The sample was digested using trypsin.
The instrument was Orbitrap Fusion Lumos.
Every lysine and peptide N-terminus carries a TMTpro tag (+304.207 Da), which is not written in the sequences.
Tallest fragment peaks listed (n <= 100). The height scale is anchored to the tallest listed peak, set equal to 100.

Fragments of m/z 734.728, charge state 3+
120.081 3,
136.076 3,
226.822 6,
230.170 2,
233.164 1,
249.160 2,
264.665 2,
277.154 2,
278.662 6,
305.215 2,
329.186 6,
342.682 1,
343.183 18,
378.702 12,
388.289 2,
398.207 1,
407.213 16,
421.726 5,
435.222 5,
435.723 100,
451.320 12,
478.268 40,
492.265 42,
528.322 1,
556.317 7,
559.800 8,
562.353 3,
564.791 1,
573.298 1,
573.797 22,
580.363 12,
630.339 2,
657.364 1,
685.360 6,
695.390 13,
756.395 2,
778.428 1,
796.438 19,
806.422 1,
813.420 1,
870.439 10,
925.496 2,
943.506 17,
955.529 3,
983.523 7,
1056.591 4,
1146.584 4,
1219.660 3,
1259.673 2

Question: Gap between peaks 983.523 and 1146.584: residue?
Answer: The separation is 163.061, consistent with tyrosine (Y) at residue mass 163.063.

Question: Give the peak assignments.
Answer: 451.320 [y1]; 580.363 [y2]; 695.390 [y3]; 796.438 [y4]; 943.506 [y5]; 1056.591 [y6]; 1219.660 [y7]; 556.317 [b2]; 278.662 [b2++]; 685.360 [b3]; 343.183 [b3++]; 756.395 [b4]; 378.702 [b4++]; 813.420 [b5]; 407.213 [b5++]; 870.439 [b6]; 435.723 [b6++]; 983.523 [b7]; 492.265 [b7++]; 1146.584 [b8]; 573.797 [b8++]; 1259.673 [b9]; 630.339 [b9++]; 562.353 [y2-H2O]; 778.428 [y4-H2O]; 925.496 [y5-H2O]; 398.207 [b5-H2O++]; 564.791 [b8-H2O++]; 528.322 [a2]; 657.364 [a3]; 955.529 [a7]; 249.160 [internal IY-CO]; 277.154 [internal IY]; 120.081 [F immonium]; 136.076 [Y immonium]; 305.215 [whole tag]

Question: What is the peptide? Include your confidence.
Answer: NHEAGGIYLFTDEK
Certainty: 0.99

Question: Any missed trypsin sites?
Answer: The peptide contains none.

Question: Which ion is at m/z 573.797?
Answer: It is b8++ at m/z 573.797: the first 8 residues (NHEAGGIY), charge 2+.

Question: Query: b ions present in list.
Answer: b2, b3, b4, b5, b6, b7, b8 and b9.

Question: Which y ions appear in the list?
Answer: y1, y2, y3, y4, y5, y6 and y7.